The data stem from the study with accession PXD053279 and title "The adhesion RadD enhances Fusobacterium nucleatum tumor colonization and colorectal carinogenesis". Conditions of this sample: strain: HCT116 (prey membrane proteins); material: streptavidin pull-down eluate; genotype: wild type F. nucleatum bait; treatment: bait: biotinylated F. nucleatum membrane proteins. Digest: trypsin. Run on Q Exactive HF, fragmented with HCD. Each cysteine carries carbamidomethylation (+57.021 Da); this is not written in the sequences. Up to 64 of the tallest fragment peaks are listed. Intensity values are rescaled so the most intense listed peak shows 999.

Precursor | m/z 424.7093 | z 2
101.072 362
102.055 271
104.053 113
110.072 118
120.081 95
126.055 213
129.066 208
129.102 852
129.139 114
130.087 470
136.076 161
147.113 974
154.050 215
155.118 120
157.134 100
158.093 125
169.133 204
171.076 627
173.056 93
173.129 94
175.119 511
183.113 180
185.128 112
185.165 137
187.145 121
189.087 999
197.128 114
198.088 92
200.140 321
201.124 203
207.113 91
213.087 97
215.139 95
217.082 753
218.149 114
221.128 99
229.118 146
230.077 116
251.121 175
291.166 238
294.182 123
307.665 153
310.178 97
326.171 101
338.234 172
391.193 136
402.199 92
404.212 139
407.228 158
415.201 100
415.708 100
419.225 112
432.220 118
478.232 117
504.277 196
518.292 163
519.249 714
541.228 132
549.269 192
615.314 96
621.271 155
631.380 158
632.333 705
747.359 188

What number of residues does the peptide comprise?
7 residues in total.

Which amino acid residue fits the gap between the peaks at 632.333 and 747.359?
The two peaks differ by 115.026; this matches aspartate (D), residue mass 115.027.

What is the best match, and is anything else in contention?
TDLSQER
Match probability: 90%

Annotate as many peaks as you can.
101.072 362 immonium Q
102.055 271 immonium E
104.053 113 unassigned
110.072 118 unassigned
120.081 95 unassigned
126.055 213 unassigned
129.066 208 unassigned
129.102 852 unassigned
129.139 114 unassigned
130.087 470 unassigned
136.076 161 unassigned
147.113 974 unassigned
154.050 215 unassigned
155.118 120 unassigned
157.134 100 unassigned
158.093 125 y1-NH3+
169.133 204 unassigned
171.076 627 unassigned
173.056 93 unassigned
173.129 94 unassigned
175.119 511 y1+
183.113 180 unassigned
185.128 112 unassigned
185.165 137 unassigned
187.145 121 unassigned
189.087 999 a2+
197.128 114 unassigned
198.088 92 unassigned
200.140 321 unassigned
201.124 203 unassigned
207.113 91 unassigned
213.087 97 unassigned
215.139 95 unassigned
217.082 753 b2+
218.149 114 unassigned
221.128 99 unassigned
229.118 146 unassigned
230.077 116 unassigned
251.121 175 y4-H2O++
291.166 238 unassigned
294.182 123 unassigned
307.665 153 y5-H2O++
310.178 97 unassigned
326.171 101 unassigned
338.234 172 unassigned
391.193 136 unassigned
402.199 92 unassigned
404.212 139 unassigned
407.228 158 unassigned
415.201 100 y3-NH3+
415.708 100 parent-H2O++
419.225 112 unassigned
432.220 118 y3+
478.232 117 unassigned
504.277 196 unassigned
518.292 163 unassigned
519.249 714 y4+
541.228 132 unassigned
549.269 192 unassigned
615.314 96 y5-NH3+
621.271 155 unassigned
631.380 158 unassigned
632.333 705 y5+
747.359 188 y6+

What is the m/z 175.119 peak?
It is y1+ at m/z 175.119: the last residue (R), charge 1+.

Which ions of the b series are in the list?
b2.

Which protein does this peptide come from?
Ras-related protein Rab-17 (RAB17, Q9H0T7), residues 134 to 140.